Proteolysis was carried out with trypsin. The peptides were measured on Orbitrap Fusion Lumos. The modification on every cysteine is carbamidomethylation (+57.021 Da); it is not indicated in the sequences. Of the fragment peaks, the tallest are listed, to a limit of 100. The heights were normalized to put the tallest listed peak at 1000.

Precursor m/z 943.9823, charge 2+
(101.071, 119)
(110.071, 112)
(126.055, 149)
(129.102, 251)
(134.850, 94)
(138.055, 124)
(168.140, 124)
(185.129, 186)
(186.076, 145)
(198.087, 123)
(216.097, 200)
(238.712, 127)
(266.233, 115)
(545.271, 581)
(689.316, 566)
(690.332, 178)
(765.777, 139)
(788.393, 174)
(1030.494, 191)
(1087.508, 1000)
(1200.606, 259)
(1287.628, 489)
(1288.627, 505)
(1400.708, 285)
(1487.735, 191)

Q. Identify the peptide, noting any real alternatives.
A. LASQSLSIGNQVGSPESGR
Match probability: 99%
Other possibilities: none in contention

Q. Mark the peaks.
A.
y5+	545.271
y7+	689.316
y8+	788.393
y10+	1030.494
y11+	1087.508
y12+	1200.606
y13+	1287.628
y14+	1400.708
y15+	1487.735
b2+	185.129
SQ-H2O internal	198.087
SQ internal	216.097
Imm-Q	101.071
y13+ 13C	1288.627

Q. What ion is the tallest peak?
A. The ion y11+ gives the peak at m/z 1087.508; it corresponds to the last 11 residues (GNQVGSPESGR), charge 1+.